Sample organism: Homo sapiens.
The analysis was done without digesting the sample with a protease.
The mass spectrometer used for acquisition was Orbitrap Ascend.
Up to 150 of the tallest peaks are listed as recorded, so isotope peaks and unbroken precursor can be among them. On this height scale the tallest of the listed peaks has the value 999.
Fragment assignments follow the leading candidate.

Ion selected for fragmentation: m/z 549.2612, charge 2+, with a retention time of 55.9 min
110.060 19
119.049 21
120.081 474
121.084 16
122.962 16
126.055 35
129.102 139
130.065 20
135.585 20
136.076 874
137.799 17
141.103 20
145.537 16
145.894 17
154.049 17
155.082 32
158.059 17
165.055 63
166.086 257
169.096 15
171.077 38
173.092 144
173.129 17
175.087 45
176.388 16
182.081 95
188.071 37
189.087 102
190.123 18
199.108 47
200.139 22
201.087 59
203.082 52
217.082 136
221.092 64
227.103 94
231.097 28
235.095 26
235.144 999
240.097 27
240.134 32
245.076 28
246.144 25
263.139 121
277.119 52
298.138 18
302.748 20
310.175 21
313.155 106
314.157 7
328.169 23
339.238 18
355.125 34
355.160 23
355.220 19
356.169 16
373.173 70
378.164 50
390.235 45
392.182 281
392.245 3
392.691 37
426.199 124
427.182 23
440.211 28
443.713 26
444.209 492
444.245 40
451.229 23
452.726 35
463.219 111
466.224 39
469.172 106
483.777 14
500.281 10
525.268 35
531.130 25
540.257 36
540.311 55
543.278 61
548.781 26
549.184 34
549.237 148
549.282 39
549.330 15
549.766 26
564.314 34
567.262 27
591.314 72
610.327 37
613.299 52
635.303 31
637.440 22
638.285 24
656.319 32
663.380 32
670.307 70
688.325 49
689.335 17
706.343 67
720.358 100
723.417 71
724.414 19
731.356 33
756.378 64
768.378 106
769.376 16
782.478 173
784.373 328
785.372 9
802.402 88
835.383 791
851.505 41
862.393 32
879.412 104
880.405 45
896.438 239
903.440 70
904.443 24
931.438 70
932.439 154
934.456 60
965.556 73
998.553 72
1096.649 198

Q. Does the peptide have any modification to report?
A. No reportable modification.

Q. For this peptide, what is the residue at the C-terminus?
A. Residue: phenylalanine (F).

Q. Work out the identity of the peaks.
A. 166.086 (y1 +F); 392.182 (y3 +PE); 463.219 (y4 +A); 591.314 (y5 +K); 720.358 (y6 +E); 835.383 (y7 +D); 934.456 (y8 +V); 263.139 (b2 +YV); 378.164 (b3 +D); 635.303 (b5 +EK); 706.343 (b6 +A); 932.439 (b8 +PE); 277.119 (y2-H2O); 688.325 (b6-H2O); 235.144 (a2); 904.443 (a8); 540.257 (precursor-H2O^2); 141.103 (int AP-CO); 169.096 (int AP); 199.108 (int PE-CO); 200.139 (int KA); 217.082 (int DE-CO); 227.103 (int PE); 245.076 (int DE); 298.138 (int APE); 355.160 (int DEK-H2O); 373.173 (int DEK); 444.209 (int DEKA); 120.081 (immonium F); 136.076 (immonium Y); 121.084 (immonium F isotope)

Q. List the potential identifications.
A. YVDEKAPEF (0.99)

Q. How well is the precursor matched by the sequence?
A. theoretical_mz=549.2611; error=+0.1 ppm.

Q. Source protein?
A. Epithelial cell adhesion molecule (EPCAM, P16422), residues 251 to 259.

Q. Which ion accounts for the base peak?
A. It is a2 at m/z 235.144: the first 2 residues (YV), charge 1+, minus CO.